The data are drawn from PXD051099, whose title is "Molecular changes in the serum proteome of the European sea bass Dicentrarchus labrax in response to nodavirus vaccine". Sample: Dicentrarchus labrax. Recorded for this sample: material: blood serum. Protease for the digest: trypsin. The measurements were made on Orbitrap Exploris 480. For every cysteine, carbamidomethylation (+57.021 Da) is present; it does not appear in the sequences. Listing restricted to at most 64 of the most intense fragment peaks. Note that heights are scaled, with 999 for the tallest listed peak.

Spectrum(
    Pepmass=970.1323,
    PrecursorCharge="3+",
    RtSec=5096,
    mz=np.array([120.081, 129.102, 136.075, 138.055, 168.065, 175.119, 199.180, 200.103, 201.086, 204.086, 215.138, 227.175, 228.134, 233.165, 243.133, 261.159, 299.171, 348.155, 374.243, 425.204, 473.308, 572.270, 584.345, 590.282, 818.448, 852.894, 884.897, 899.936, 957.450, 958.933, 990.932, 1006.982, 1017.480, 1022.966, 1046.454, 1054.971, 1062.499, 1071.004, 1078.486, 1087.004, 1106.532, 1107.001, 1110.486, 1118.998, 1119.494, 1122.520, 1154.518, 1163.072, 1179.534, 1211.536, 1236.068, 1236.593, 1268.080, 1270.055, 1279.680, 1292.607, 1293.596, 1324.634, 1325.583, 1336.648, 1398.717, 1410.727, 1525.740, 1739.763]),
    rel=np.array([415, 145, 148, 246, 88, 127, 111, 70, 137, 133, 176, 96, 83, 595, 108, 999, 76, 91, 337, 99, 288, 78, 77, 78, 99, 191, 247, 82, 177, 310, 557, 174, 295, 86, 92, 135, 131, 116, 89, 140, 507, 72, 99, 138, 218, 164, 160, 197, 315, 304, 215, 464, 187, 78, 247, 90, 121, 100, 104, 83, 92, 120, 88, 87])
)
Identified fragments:
  175.119 y(1)
  1017.480 y(9)
  884.897 y(15)++
  990.932 y(17)++
  1054.971 y(18)++
  1118.998 y(19)++
  1154.518 y(20)++
  1211.536 y(21)++
  1268.080 y(22)++
  1324.634 y(23)++
  261.159 b(2)
  374.243 b(3)
  852.894 y(15)-CH4SO++
  958.933 y(17)-CH4SO++
  1022.966 y(18)-CH4SO++
  1046.454 y(18)-NH3++
  1087.004 y(19)-CH4SO++
  1110.486 y(19)-NH3++
  1122.520 y(20)-CH4SO++
  1179.534 y(21)-CH4SO++
  584.345 b(5)-NH3
  1293.596 b(23)-NH3++
  233.165 a(2)
  199.180 LI-CO internal
  200.103 AQ internal
  227.175 LI internal
  228.134 LN internal
  299.171 LNA internal
  120.081 imm F
  136.075 imm Y
  1119.494 y(19)++ M+1
Putative peptide: FLILNAQQPDGM[Oxidation]FREDGYVFSSAMR, probability 85%
Modified residues: oxidation on M12; Chemical formula: C129H194N34O39S2; Share of listed intensity explained: 58%; Bonds covered: 10 of 24; Taxon: Dicentrarchus labrax; Precursor neutral mass: 2907.375 Da; Order taken from the database: F1-L2, P9-D10, G11-D16, G17-M24